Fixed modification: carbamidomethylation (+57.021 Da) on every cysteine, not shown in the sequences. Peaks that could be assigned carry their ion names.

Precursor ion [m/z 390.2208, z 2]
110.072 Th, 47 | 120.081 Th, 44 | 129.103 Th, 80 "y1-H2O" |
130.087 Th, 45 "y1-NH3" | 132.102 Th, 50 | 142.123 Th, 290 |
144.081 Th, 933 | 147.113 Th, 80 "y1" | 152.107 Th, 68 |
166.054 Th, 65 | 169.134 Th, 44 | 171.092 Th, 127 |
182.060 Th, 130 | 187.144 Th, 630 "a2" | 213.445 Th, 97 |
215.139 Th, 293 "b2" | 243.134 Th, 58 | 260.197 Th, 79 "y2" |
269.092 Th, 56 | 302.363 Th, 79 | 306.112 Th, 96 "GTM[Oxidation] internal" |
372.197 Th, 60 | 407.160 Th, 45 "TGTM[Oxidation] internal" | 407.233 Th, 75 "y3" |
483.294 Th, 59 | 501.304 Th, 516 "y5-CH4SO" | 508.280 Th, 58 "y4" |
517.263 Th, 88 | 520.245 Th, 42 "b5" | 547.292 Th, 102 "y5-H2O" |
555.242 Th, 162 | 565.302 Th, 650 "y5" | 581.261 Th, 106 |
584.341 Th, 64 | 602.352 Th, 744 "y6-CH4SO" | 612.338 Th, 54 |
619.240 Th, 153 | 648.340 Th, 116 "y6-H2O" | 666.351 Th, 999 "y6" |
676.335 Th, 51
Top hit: ITGTM[Oxidation]LK
Certainty: 99%
Other candidates: none found
PTMs: oxidation on M5 | Theoretical neutral mass: 778.4259 Da | Precursor error: +1.5 ppm | Share of listed intensity explained: 62% | Backbone bonds with an ion: 6 of 6 | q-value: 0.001 | From protein: Uncharacterized protein (JBJ86_13300, A0A130M4J2) | Location: 105-111 | Measured neutral mass: 778.427 Da

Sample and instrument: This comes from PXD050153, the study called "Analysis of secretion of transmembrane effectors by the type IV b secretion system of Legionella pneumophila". Biological source: Legionella pneumophila. Digestion protease: trypsin. The spectra come from Q Exactive, and fragmentation was by HCD.